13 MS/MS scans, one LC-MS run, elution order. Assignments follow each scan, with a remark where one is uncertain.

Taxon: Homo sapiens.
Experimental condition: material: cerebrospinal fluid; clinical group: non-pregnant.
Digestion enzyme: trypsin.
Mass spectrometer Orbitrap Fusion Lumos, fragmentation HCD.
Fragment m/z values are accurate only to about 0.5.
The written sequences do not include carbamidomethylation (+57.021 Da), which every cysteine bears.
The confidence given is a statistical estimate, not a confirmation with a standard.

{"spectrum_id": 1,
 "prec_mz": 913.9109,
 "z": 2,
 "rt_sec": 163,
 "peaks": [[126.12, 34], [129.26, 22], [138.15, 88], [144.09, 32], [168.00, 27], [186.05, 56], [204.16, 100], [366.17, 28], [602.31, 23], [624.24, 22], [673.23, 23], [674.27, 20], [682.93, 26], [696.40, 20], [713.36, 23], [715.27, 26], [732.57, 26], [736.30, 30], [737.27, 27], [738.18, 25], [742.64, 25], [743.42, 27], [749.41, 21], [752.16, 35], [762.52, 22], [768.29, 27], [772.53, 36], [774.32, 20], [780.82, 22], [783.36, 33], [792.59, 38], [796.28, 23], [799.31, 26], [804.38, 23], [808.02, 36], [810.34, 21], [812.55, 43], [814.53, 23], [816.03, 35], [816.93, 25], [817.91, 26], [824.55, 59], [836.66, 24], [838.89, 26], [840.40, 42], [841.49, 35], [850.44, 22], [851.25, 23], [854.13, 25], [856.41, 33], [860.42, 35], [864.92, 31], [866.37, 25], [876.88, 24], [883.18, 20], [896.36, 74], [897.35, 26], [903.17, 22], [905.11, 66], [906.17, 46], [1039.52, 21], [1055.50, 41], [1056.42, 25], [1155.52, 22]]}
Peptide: NEKETAVSTEDDSHHK
How sure: 45%
Runners-up: -
Interpreted peaks: 602.31 b5, 673.23 b6, 772.53 b7 or b14^2, 792.59 y14^2, 905.11 prec-18^2, 1055.50 y9, 1056.42 y9 isotope

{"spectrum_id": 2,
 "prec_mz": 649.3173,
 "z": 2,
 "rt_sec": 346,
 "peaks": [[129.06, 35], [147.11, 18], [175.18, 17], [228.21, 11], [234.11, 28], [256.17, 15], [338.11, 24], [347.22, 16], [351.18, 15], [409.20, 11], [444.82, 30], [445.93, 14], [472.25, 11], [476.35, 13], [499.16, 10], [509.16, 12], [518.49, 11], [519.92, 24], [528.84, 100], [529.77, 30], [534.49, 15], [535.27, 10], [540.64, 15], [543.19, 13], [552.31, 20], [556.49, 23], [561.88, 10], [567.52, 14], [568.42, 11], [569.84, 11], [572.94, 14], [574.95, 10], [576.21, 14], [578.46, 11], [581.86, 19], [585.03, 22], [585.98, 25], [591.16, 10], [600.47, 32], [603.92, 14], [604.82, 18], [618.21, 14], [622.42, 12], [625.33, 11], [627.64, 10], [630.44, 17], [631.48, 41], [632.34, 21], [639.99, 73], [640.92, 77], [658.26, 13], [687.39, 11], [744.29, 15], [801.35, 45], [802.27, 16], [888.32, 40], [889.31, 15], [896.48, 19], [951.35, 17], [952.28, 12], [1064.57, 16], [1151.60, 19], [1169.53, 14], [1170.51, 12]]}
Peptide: KGN(+0.98)KEDYDLSK
How sure: 95%
Runners-up: -
PTMs: deamidation on N3; Elemental formula: C55H88N14O22; Protein: Secretogranin-3 (SCG3, Q8WXD2); Residues whose order the peaks leave open: G2-D6, Y7-D8
Interpreted peaks: 129.06 y1-18, 147.11 y1, 234.11 y2, 347.22 y3, 625.33 y5, 639.99 prec-18^2, 951.35 b8, 952.28 b8 isotope, 1064.57 b9, 1151.60 b10, 1169.53 y10, 1170.51 y10 isotope

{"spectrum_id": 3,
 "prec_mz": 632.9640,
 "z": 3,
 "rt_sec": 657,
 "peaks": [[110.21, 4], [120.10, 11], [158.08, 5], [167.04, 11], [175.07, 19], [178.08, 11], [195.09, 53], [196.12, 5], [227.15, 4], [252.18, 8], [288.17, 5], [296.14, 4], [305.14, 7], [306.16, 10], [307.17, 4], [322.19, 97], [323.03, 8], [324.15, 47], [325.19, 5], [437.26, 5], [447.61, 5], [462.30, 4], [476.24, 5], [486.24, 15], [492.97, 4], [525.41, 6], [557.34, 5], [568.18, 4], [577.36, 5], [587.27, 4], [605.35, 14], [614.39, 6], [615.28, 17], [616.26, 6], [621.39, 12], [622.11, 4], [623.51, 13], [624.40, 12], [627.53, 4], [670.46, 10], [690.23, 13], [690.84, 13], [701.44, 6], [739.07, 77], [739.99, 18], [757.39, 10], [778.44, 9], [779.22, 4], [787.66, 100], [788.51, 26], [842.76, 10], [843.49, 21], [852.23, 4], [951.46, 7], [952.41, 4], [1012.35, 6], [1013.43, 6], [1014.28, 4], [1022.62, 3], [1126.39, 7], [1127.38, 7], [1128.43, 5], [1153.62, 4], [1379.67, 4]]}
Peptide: GHQ(+0.98)PPPEMAGHSLASSHR
How sure: 98%
Runners-up: -
PTMs: deamidation on Q3; Elemental formula: C79H121N27O26S; Protein: Calsyntenin-3 (CLSTN3, Q9BQT9); Residues whose order the peaks leave open: G1-H2, G10-H11, S15-H17
Interpreted peaks: 110.21 immonium H, 158.08 y1-17, 167.04 a2, 175.07 y1, 178.08 b2-17, 195.09 b2, 296.14 a3, 306.16 b3-18, 324.15 b3, 476.24 y9^2, 486.24 y4, 557.34 y5, 577.36 y11^2, 587.27 a6, 605.35 b12-18^2, 614.39 b12^2, 615.28 b6, 616.26 b6 isotope, 670.46 y6, 690.23 y13^2, 739.07 y14^2, 757.39 y7, 778.44 y15-18^2, 787.66 y15^2, 951.46 y9, 952.41 y9 isotope, 1022.62 y10, 1153.62 y11, 1379.67 y13

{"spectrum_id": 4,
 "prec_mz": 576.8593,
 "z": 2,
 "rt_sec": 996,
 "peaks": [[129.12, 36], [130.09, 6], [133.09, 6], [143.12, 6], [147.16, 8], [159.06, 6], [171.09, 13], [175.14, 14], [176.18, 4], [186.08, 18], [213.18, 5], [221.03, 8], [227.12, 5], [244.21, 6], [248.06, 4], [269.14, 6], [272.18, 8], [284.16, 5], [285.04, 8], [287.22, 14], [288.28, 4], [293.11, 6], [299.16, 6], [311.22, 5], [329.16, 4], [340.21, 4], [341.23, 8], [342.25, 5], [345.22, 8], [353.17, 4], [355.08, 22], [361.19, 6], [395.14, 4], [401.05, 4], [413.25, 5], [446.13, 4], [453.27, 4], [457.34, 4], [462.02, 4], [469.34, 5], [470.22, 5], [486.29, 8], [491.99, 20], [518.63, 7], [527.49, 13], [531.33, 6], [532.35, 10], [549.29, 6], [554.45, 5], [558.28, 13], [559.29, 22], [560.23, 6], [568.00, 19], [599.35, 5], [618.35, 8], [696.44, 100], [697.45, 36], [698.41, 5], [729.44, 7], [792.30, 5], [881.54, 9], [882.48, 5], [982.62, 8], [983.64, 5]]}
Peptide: VATGKPIPTIR
How sure: 99%
Runners-up: -
PTMs: none; Elemental formula: C52H93N15O14; Protein: Contactin-1 (CNTN1, Q12860); Residues whose order the peaks leave open: P8-I10
Interpreted peaks: 143.12 a2, 171.09 b2, 175.14 y1, 244.21 a3, 272.18 b3, 311.22 b4-18, 329.16 b4, 457.34 b5, 469.34 y4-17, 486.29 y4, 491.99 y9^2, 527.49 y10^2, 554.45 b6, 568.00 prec-18^2, 599.35 y5, 696.44 y6, 697.45 y6 isotope, 881.54 y8, 882.48 y8 isotope, 982.62 y9, 983.64 y9 isotope

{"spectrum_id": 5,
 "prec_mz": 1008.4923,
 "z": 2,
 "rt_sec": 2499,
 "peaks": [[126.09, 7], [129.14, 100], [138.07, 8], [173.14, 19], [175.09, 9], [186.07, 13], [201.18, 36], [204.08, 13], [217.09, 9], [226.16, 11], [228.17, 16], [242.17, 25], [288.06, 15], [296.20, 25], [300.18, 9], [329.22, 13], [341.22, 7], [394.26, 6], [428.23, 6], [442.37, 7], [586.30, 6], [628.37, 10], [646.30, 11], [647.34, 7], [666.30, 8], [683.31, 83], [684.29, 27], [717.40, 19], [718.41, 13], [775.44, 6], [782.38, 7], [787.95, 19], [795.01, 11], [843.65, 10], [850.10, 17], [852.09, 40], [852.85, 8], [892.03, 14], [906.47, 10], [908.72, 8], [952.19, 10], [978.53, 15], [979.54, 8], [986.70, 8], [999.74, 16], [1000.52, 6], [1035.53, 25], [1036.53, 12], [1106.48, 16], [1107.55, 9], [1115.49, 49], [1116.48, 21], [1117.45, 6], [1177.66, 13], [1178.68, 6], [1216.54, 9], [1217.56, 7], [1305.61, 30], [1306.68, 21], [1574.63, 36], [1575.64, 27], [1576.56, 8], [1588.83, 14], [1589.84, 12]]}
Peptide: ISIKPTCTPGWQ(+0.98)GWNNR
How sure: 80%
Runners-up: ISIKPTCTPGWQGWNN(+0.98)R, 15%
Protein: Calsyntenin-1 (CLSTN1, O94985)
Interpreted peaks (best match): 173.14 a2, 175.09 y1, 201.18 b2, 296.20 b3-18, 442.37 b4, 628.37 y5-18, 646.30 y5, 775.44 y6, 782.38 b7-18, 787.95 y13^2, 852.09 y14^2, 908.72 y15^2, 952.19 y16^2, 999.74 prec-18^2, 1115.49 y9, 1116.48 y9 isotope, 1216.54 y10, 1217.56 y10 isotope, 1574.63 y13, 1575.64 y13 isotope

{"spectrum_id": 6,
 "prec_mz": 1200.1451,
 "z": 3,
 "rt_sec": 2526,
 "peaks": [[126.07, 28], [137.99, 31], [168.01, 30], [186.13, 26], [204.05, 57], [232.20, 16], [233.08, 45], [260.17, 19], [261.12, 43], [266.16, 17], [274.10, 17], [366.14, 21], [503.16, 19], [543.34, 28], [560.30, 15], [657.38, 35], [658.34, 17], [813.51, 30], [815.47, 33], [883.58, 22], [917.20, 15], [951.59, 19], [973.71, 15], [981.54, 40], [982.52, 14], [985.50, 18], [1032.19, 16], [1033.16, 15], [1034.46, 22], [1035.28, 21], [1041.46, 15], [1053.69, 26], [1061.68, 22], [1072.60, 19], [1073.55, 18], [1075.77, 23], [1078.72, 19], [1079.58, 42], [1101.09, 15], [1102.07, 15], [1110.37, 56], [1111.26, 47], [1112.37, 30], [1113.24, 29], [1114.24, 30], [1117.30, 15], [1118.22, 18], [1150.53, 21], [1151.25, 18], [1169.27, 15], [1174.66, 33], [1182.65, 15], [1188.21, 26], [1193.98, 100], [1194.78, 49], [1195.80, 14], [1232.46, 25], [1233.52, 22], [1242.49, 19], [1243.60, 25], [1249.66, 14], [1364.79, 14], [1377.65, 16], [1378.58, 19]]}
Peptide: SCDGFLTCHECLQSHECGWCGNEDNPTLGR via the M+2 peak
How sure: 60%
Runners-up: -
Interpreted peaks: 232.20 y2, 543.34 y5, 657.38 y6, 658.34 y6 isotope, 917.20 b15^2, 951.59 y16^2, 981.54 b16^2, 1061.68 b17^2, 1072.60 y10, 1117.30 y28^3, 1232.46 y11, 1233.52 y11 isotope

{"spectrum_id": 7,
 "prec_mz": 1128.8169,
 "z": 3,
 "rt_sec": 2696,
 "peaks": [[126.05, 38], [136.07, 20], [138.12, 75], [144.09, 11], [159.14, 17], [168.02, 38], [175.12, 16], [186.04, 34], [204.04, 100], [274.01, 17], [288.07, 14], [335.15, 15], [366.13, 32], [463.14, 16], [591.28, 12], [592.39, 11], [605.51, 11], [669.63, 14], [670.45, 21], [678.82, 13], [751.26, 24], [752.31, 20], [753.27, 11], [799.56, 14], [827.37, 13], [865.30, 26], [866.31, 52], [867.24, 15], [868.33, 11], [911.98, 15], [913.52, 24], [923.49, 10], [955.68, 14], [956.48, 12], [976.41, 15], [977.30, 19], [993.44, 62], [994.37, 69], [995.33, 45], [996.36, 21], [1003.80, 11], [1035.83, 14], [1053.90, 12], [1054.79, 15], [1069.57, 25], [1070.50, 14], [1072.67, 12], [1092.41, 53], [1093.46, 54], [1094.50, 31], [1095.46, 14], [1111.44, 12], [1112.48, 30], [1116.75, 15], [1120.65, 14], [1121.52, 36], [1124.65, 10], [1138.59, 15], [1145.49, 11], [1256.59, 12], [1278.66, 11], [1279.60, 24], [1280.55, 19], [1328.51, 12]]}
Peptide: LSSQ(+0.98)CLHQNGETLYNSGDTWVQNCQQCR
How sure: 75%
Runners-up: LSSQCLHQN(+0.98)GETLYNSGDTWVQNCQQCR, 10%; LSSQCLHQ(+0.98)NGETLYNSGDTWVQNCQQCR, 5%
Protein: Protein kinase C-binding protein NELL2 (NELL2, Q99435)
Interpreted peaks (best match): 136.07 immonium Y, 159.14 immonium W, 168.02 y2^2, 175.12 y1, 288.07 b3, 335.15 y2, 463.14 y3, 591.28 y4, 678.82 b12^2, 751.26 y5, 827.37 b7, 865.30 y6, 993.44 y7, 994.37 b18-18^2, 1003.80 b18^2, 1053.90 b19^2, 1069.57 b9, 1070.50 b9 isotope, 1092.41 y8, 1278.66 y9, 1279.60 y21^2, 1328.51 a12

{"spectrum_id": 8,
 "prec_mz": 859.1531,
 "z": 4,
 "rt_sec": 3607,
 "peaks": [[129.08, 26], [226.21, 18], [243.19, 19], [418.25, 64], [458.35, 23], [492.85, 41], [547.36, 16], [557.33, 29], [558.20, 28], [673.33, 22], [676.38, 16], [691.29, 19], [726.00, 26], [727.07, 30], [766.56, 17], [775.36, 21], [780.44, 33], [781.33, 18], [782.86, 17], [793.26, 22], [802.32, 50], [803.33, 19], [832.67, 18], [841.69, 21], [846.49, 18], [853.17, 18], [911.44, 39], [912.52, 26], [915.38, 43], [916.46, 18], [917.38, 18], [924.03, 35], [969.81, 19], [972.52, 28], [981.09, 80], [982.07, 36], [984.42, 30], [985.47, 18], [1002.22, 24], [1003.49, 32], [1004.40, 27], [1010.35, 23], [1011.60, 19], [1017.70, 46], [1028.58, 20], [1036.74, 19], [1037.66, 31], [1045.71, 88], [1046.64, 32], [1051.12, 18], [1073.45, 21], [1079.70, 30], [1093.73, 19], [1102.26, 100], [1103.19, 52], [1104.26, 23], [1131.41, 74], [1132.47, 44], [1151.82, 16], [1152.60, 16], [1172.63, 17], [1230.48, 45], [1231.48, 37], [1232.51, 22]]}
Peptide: HSGFEDELSEVLENQSSQAELKEAVEEPSSK via the M+1 peak
How sure: 80%
Runners-up: -
Interpreted peaks: 129.08 y1-18, 418.25 y4, 458.35 b8^2, 547.36 y5, 673.33 b6 or y12^2, 676.38 y6, 775.36 y7, 802.32 b7, 803.33 b7 isotope, 846.49 y8, 915.38 b8, 916.46 b8 isotope, 924.03 y17^2, 981.09 y18^2, 984.42 b9-18, 985.47 b9-18 isotope, 1002.22 y27^3 or b9, 1045.71 y19^2, 1102.26 y20^2, 1131.41 b10, 1132.47 b10 isotope, 1151.82 y21^2, 1230.48 b11, 1231.48 b11 isotope

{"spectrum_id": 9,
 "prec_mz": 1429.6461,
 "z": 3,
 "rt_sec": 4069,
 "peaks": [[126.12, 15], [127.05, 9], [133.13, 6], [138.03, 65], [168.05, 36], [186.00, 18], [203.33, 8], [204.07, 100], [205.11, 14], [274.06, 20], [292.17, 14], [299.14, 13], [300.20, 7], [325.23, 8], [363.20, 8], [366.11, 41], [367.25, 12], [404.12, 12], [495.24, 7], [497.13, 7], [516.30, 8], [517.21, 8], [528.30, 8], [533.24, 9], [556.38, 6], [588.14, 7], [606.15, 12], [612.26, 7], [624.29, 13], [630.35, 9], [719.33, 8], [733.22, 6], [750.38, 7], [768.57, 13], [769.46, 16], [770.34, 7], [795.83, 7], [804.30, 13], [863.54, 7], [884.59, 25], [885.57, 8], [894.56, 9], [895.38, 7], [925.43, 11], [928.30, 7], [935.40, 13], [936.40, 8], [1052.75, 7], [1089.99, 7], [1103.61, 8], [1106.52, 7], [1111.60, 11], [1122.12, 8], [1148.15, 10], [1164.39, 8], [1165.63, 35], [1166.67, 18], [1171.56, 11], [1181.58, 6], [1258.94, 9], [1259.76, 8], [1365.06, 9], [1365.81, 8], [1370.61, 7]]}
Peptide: AMCGGELSEPAGVVLSPDWPQSYSPGQDCVWGVHVQEEK via the M+1 peak
How sure: 75%
Runners-up: AMCGGELSEPAGVVLSPDWPQ(+0.98)SYSPGQDCVWGVHVQEEK, 10%; AMCGGELSEPAGVVLSPDWPQSYSPGQ(+0.98)DCVWGVHVQEEK, 5%
Protein: Seizure 6-like protein 2 (SEZ6L2, Q6UXD5)
Interpreted peaks (best match): 203.33 y3^2, 363.20 b3, 516.30 y4-17, 533.24 y4, 556.38 y9^2, 588.14 b6-18, 606.15 b6, 630.35 b13^2, 719.33 b7, 769.46 y6, 770.34 y6 isotope, 884.59 y15^2, 925.43 y8, 935.40 b9, 936.40 b9 isotope, 1103.61 b11, 1111.60 y9, 1165.63 y20^2, 1258.94 y21^2, 1365.06 y23^2, 1370.61 y11

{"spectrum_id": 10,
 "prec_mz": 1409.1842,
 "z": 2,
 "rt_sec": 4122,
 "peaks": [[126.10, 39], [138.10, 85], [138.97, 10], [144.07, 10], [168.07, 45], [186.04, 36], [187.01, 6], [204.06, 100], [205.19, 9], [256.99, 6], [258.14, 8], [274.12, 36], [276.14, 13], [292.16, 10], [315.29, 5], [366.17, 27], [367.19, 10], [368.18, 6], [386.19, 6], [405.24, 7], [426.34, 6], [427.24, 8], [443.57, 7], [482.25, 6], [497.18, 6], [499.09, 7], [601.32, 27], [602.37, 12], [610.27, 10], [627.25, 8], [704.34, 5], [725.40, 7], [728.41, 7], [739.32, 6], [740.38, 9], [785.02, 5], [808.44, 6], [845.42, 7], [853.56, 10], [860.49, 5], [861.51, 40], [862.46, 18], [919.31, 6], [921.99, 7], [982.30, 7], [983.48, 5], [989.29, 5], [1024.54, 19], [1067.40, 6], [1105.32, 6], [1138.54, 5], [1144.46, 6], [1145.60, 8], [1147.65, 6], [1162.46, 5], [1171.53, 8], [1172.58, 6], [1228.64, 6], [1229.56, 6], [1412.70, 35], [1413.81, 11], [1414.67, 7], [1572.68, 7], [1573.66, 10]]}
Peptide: LLQEGQALEYVCPSGFYPYPVQ(+0.98)TR via the M+1 peak
How sure: 90%
Runners-up: -
PTMs: deamidation on Q22; Elemental formula: C129H190N30O39S; Protein: Complement factor B (CFB, P00751); Residues whose order the peaks leave open: L1-G5, Q6-A7, E9-Y10, P13-S14, P18-Y19, P20-V21, T23-R24
Interpreted peaks: 258.14 y2-18, 276.14 y2, 405.24 y3, 601.32 y5, 602.37 y5 isotope, 740.38 b7, 853.56 b8, 861.51 y7, 862.46 y7 isotope, 1024.54 y8, 1138.54 y19^2, 1145.60 b10, 1171.53 y9, 1172.58 y9 isotope, 1228.64 y10, 1412.70 y12, 1413.81 y12 isotope, 1572.68 y13

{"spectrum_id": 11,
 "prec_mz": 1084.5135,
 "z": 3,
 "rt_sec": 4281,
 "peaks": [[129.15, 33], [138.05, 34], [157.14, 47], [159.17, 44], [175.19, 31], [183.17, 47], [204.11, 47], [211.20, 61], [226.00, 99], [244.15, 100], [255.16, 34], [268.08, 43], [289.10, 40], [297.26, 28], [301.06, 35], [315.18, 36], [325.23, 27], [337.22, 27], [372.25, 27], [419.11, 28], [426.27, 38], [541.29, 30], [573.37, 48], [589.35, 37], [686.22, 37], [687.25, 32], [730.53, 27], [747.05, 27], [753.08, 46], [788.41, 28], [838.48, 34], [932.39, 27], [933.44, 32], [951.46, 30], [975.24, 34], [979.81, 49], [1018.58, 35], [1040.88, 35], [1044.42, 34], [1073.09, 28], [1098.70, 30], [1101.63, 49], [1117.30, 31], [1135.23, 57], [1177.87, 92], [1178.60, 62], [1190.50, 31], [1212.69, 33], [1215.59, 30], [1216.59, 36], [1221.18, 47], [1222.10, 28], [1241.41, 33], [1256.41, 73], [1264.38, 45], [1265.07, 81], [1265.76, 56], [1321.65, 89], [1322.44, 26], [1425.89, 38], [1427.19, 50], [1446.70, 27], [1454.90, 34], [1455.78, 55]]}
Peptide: GVSVGPILSSSASDIFCDNEN(+0.98)GPNFLFHNR
How sure: 45%
Runners-up: GVSVGPILSSSASDIFCDNENGPNFLFHNR via the M+1 peak, 35%; GVSVGPILSSSASDIFCDN(+0.98)ENGPNFLFHNR, 5%
Protein: Cartilage acidic protein 1 (CRTAC1, Q9NQ79)
Interpreted peaks (best match): 129.15 a2, 157.14 b2, 175.19 y1, 244.15 b3, 289.10 y2, 325.23 b4-18, 372.25 a5, 426.27 y3, 573.37 y4, 686.22 b15^2 or y5, 730.53 y12^2, 932.39 y15-18^2, 951.46 y25^3, 1018.58 b20^2, 1101.63 y9, 1177.87 y20^2, 1216.59 y10, 1265.07 y22^2, 1321.65 y23^2

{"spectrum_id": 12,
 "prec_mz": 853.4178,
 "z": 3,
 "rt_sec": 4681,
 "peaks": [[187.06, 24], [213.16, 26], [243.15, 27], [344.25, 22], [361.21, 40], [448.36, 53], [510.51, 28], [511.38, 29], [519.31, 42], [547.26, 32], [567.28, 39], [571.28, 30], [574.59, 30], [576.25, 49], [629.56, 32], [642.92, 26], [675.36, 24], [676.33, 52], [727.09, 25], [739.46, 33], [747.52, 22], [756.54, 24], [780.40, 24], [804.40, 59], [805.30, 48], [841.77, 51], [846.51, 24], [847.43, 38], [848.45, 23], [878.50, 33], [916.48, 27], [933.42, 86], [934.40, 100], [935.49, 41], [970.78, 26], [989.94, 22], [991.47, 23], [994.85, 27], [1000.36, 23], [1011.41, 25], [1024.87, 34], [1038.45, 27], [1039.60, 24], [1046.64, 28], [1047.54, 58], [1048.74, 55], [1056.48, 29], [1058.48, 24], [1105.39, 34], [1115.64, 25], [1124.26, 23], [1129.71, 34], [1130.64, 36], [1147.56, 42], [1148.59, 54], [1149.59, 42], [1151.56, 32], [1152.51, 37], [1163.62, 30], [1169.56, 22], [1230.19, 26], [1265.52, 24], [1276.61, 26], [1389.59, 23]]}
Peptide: QALNEHFQ(+0.98)SILQTLEEQ(+0.98)VSGER
How sure: 60%
Runners-up: Q(+0.98)ALNEHFQSILQ(+0.98)TLEEQVSGER, 10%; Q(+0.98)ALNEHFQSILQTLEEQ(+0.98)VSGER, 10%; QALNEHFQ(+0.98)SILQ(+0.98)TLEEQVSGER, 5%
Protein: Amyloid beta precursor like protein 1 (APLP1, P51693)
Interpreted peaks (best match): 361.21 y3, 448.36 y4, 547.26 y5, 675.36 b6-18, 676.33 y6, 747.52 b13-18^2, 756.54 b13^2, 847.43 prec-18^3, 916.48 y8-18, 933.42 y16^2, 934.40 y8, 935.49 y8 isotope, 1038.45 b9-18, 1047.54 y9, 1056.48 b9, 1148.59 y10, 1149.59 y10 isotope, 1151.56 b10-18, 1152.51 b10-17, 1169.56 b10, 1276.61 y11, 1389.59 y12

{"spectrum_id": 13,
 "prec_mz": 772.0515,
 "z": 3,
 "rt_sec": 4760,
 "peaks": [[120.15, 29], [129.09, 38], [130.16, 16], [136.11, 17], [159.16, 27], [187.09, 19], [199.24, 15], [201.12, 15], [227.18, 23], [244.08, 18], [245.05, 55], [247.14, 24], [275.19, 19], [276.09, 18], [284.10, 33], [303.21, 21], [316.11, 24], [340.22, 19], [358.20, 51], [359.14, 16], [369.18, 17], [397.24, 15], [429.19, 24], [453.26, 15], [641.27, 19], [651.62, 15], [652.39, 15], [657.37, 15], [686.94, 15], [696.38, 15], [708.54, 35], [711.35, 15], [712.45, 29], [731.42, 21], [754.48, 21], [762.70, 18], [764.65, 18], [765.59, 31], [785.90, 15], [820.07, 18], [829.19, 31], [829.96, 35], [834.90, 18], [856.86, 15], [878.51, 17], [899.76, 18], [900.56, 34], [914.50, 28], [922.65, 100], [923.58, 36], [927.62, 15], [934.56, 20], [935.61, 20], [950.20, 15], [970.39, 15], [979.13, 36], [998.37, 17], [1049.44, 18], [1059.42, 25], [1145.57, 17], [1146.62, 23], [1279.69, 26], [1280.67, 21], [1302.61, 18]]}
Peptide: EDLIWELLNQ(+0.98)AQEHFGKDK
How sure: 55%
Runners-up: EDLIWELLN(+0.98)QAQEHFGKDK, 40%
Protein: Serotransferrin (TF, P02787)
Interpreted peaks (best match): 120.15 immonium F, 129.09 y1-18, 159.16 immonium W, 244.08 y2-18, 245.05 b2, 340.22 b3-18, 358.20 b3, 359.14 b3 isotope, 429.19 y4-18 or y11-18^3, 453.26 b4-18, 657.37 b5, 708.54 y12^2, 731.42 y6, 829.19 y14^2, 922.65 y15^2, 934.56 b15^2, 979.13 y16^2, 1059.42 y9, 1302.61 y11